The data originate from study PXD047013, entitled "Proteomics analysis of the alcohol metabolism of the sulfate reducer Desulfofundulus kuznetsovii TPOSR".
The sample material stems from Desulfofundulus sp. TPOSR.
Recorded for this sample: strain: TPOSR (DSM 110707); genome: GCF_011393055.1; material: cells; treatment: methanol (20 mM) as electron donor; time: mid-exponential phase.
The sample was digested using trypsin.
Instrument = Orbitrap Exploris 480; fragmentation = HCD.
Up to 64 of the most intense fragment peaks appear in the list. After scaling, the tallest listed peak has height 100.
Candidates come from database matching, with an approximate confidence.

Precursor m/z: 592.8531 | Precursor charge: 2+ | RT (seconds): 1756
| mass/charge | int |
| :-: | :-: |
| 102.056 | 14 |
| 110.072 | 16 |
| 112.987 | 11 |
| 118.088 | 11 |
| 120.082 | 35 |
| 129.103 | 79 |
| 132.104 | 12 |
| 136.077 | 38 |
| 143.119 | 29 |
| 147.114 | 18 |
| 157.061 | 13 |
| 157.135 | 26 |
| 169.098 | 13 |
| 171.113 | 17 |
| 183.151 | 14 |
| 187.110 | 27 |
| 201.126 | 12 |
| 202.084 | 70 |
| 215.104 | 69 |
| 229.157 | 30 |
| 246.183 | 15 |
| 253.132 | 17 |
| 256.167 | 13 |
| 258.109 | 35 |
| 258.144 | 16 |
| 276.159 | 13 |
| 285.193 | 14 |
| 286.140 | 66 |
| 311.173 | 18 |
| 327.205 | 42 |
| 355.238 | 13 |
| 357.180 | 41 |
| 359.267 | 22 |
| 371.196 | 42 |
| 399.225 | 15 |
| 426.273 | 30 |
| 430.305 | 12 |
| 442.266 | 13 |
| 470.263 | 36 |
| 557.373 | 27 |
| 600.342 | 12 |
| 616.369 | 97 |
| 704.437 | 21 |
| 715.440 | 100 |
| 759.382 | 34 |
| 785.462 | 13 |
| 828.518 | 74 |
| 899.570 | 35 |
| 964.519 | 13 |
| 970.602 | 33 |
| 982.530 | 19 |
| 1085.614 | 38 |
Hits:
1. VDAALVGEALVK - high, 99%
Mods: none | Calculated monoisotopic mass: 1183.6812 Da | Precursor error: +8.8 ppm | Cleavages seen: 10 of 11 | Source protein: Indole-3-glycerol phosphate synthase (trpC, A0A1M6HGS7) | Protein positions: 234-245 | Measured neutral mass: 1183.692 Da | Order not shown by the fragments: G7-E8
Matched peaks: 102.056 is E immonium, 129.103 is y1-H2O+, 147.114 is y1+, 187.110 is a2+, 215.104 is b2+, 229.157 is y2-NH3+, 246.183 is y2+, 256.167 is internal AAL, 258.109 is internal DAA, 258.144 is a3+, 286.140 is b3+, 355.238 is internal AALV, 357.180 is b4+, 359.267 is y3+, 371.196 is internal DAAL, 399.225 is internal LVGE, 430.305 is y4+, 442.266 is a5+, 470.263 is b5+, 616.369 is y6+, 715.440 is y7+, 828.518 is y8+, 899.570 is y9+, 970.602 is y10+, 1085.614 is y11+